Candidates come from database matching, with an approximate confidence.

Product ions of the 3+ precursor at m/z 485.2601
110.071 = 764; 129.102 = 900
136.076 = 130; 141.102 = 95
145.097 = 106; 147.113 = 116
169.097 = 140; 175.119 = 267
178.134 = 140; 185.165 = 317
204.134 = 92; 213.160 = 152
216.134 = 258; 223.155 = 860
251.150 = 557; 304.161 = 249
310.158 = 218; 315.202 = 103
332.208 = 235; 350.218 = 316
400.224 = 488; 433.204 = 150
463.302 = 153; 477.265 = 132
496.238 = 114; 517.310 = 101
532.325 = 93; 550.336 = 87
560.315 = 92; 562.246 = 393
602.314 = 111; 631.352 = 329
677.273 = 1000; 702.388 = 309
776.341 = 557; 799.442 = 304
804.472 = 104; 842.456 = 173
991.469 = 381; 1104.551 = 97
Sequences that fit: {"HIVISKVDEEER": 0.99}
Modifications: none
Calculated mass: 1452.7573 Da
Cleavages seen: 10 of 11
Source protein: Poly(A)-specific ribonuclease PARN (Parn, Q8VDG3)
Location: 231-242
Organism: Mus musculus
Neutral mass: 1452.758 Da
Order taken from the database: H1-I2
Assigned peaks: 110.071 -> immonium H, 175.119 -> y1, 185.165 -> internal IV-CO, 213.160 -> internal IV, 216.134 -> internal SK, 223.155 -> a2, 251.150 -> b2, 304.161 -> y2, 315.202 -> internal SKV, 332.208 -> b3-H2O, 350.218 -> b3, 433.204 -> y3, 463.302 -> b4, 496.238 -> y8++, 532.325 -> b5-H2O, 550.336 -> b5, 562.246 -> y4, 602.314 -> y10++, 677.273 -> y5, 776.341 -> y6, 991.469 -> y8, 1104.551 -> y9

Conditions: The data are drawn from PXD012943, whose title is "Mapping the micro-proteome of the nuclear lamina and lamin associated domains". This sample is of Mus musculus origin. Nuclei isolated, lysed in urea, trypsin digested, biotinylated peptides enriched with anti-biotin antibody (BioSITe), C18 desalted; nanoLC-MS/MS on Orbitrap Fusion Lumos, 95 min gradient, HCD. Protease used: trypsin. How were the ions fragmented? By HCD.